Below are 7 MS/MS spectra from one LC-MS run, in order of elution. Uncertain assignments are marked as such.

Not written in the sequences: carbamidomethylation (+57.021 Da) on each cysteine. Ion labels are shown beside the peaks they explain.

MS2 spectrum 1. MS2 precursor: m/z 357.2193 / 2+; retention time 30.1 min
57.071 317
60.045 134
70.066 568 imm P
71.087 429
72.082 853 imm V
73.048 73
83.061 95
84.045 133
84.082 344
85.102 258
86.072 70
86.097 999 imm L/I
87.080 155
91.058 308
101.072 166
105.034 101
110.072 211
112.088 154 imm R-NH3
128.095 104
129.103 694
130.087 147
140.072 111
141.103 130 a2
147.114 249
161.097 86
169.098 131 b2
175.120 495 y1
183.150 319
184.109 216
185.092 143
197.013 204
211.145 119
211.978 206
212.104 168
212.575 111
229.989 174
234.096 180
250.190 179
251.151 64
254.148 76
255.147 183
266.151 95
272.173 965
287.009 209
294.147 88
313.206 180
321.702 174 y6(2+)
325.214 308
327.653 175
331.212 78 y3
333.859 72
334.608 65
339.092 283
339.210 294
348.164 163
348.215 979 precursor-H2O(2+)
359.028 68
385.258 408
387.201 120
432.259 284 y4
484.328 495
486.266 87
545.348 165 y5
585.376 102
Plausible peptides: {"APITVGR": "40%", "PAIASVR": "40%"}
Different peptides fit this precursor.

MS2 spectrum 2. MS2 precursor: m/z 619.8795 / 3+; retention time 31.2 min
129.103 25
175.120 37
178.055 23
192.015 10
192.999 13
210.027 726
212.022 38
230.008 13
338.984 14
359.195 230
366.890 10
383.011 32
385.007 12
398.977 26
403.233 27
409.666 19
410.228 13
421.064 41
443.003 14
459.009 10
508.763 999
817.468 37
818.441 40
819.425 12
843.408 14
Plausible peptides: no confident match

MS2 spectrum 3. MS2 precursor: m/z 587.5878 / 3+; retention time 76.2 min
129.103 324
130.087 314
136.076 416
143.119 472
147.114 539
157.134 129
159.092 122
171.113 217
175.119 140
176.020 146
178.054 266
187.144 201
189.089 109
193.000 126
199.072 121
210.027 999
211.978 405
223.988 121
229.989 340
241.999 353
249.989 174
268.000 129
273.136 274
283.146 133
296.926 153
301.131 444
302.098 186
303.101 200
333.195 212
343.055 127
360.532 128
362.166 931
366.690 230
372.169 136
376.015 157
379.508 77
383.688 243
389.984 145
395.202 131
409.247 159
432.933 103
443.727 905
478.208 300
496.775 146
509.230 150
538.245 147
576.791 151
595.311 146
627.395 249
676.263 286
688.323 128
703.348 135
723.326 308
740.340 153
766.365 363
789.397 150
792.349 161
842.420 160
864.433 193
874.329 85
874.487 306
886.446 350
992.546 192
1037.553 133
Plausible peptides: no confident match

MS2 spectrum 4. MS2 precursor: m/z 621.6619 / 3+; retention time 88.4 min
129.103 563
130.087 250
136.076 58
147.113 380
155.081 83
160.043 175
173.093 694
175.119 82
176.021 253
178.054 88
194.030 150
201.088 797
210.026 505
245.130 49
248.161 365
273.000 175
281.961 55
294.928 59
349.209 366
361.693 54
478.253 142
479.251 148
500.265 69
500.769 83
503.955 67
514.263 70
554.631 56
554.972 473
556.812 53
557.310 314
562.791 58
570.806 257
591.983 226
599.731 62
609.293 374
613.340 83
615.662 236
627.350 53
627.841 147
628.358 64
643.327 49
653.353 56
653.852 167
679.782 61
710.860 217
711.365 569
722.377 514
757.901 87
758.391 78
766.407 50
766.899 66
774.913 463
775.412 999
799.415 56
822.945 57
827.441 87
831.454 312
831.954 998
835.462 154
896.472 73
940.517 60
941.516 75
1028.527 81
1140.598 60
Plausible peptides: no confident match
Some peaks fit a peptide that may have been co-isolated: AEIKDRENALIMETTK/3 at m/z 621.33, with 147.113 -> y1; 201.088 -> b2; 248.161 -> y2; 349.209 -> y3; 478.253 -> y4; 609.293 -> y5; 722.377 -> y6; 835.462 -> y7; 1140.598 -> b10

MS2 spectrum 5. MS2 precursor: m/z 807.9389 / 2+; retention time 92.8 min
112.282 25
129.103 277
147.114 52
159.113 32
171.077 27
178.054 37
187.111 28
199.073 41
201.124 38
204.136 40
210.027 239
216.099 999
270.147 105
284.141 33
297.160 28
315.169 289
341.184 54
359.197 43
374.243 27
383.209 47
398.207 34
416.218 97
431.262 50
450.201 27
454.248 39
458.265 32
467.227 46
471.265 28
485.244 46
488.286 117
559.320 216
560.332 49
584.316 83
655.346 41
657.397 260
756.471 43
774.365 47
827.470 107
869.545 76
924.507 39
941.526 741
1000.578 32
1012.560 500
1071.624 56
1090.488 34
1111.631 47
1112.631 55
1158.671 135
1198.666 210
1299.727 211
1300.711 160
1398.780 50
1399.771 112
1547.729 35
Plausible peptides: unidentified

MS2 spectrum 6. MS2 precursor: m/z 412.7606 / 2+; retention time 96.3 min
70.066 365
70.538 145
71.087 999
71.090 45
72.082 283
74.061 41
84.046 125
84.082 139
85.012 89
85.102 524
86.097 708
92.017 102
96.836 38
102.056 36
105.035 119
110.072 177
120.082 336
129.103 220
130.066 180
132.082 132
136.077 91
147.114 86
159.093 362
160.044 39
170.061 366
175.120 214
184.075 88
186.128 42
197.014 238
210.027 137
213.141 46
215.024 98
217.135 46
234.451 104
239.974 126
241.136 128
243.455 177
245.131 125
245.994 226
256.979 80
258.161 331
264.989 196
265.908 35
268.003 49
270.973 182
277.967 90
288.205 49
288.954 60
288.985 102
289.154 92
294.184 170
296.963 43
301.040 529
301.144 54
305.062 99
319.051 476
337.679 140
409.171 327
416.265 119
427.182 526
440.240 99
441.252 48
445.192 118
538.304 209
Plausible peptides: unknown

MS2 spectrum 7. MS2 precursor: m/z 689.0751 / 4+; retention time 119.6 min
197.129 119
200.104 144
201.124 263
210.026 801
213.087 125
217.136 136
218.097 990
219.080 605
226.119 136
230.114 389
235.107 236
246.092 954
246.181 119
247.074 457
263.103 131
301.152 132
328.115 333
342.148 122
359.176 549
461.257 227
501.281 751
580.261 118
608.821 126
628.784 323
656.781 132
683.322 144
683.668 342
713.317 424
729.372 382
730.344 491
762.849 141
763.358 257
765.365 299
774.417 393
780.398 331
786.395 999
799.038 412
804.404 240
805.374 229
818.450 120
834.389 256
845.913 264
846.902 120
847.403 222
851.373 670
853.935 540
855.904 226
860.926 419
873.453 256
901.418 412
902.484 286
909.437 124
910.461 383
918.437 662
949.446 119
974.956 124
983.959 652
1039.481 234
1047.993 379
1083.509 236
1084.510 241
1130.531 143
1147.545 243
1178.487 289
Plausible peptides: no confident match

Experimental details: Peptides were produced with trypsin as the protease. Measured on Q Exactive.